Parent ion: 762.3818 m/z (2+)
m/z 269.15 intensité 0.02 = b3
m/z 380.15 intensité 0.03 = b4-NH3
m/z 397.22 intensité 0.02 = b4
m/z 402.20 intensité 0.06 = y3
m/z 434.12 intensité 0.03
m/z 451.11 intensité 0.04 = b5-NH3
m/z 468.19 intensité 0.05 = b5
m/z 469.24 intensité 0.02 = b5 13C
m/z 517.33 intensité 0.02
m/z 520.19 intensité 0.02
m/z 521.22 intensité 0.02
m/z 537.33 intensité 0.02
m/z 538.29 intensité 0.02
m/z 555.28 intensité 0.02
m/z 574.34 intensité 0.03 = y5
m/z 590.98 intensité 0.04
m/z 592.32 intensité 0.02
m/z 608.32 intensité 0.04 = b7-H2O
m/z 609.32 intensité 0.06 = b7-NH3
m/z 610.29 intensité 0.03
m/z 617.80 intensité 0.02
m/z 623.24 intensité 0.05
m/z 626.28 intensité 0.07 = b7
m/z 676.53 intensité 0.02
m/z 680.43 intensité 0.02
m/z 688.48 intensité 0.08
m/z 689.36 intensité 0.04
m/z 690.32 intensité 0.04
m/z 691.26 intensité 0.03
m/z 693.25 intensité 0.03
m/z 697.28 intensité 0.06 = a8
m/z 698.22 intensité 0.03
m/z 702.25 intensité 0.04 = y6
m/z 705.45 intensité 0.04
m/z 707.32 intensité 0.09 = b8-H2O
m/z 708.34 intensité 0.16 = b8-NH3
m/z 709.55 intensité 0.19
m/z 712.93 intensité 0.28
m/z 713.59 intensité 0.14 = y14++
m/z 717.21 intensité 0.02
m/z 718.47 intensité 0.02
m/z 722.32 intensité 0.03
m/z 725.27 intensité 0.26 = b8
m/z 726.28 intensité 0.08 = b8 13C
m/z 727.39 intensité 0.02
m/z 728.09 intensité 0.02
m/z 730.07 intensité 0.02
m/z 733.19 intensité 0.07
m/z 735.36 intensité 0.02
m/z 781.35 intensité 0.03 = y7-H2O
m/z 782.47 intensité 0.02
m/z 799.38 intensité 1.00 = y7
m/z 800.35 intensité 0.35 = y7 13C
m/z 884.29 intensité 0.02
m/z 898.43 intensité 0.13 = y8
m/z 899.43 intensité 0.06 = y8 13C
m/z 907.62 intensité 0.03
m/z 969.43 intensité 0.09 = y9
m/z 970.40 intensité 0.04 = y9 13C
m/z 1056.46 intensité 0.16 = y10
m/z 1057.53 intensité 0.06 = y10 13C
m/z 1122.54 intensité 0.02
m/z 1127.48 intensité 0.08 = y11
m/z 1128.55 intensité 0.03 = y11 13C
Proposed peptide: PGNQASAVPQGDVQR 0.99
Mods: none
Calculated mass: 1522.7488 Da
Mass error: +0.2 ppm
Residues whose order the peaks leave open: G2-N3, G11-D12, V13-R15

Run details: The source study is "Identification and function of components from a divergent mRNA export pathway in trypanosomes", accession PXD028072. Sampled organism(s): Trypanosoma cruzi Dm28c. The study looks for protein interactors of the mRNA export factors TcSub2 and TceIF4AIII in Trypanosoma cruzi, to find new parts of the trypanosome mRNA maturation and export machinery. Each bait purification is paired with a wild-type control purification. Affinity-purified proteins were run into 4–12% NuPAGE gel, silver-stained, excised and digested in-gel with trypsin; peptides were analysed by nano LC-MS/MS on C18 with an Orbitrap (data-dependent CID). Conditions of this sample: strain: Dm28c; treatment: pull-down bait TcSub2. The enzyme used for digestion was trypsin. Acquisition was done on LTQ Orbitrap XL ETD. The fragment scans are low resolution (about ±0.5 m/z).